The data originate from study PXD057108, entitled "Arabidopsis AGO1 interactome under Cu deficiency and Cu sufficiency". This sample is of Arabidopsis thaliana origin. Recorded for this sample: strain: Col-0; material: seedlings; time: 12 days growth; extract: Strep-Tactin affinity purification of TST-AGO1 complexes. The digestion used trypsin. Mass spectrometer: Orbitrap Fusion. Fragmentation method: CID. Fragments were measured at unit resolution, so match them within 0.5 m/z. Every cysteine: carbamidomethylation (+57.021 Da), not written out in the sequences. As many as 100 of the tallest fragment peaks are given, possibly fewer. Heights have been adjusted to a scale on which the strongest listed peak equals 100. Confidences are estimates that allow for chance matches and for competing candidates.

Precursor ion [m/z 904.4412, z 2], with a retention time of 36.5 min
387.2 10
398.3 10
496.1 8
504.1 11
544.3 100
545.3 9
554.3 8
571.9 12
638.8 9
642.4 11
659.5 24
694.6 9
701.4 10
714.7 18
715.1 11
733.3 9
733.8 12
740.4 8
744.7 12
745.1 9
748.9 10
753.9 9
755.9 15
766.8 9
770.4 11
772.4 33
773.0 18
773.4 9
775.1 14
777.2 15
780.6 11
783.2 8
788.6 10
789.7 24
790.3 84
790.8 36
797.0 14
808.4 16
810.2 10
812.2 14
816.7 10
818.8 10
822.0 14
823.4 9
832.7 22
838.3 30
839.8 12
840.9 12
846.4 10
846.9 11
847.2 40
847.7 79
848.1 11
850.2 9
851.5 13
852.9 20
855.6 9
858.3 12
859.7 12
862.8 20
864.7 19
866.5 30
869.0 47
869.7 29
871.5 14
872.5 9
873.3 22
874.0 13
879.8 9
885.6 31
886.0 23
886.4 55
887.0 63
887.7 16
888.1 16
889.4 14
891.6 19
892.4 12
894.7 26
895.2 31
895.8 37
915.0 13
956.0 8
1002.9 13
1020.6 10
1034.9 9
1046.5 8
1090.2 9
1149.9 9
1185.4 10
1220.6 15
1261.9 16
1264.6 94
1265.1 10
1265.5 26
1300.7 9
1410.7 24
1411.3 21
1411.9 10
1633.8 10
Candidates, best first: {"SGPRPQFYSEDQQIR": "99%"}
Modified residues: none | Chemical formula: C78H118N24O26 | Bond coverage: 8 of 14 | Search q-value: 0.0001 | Protein match: Peroxisome biogenesis protein 5 (PEX5, Q9FMA3) | Location: 52-66 | Protein's organism: Arabidopsis thaliana | Residues whose order the peaks leave open: S1-G2, P3-R4, P5-Q6, Y8-S9, Q12-I14
Peak labels: [(544.3, "y4"), (1264.6, "b11"), (895.8, "precursor-H2O^2"), (1410.7, "y11"), (659.5, "y5"), (832.7, "y13^2"), (770.4, "b7"), (398.3, "b4 or y3-H2O"), (788.6, "y6"), (1185.4, "y9"), (1020.6, "b9"), (1633.8, "b14"), (545.3, "y4 13C")]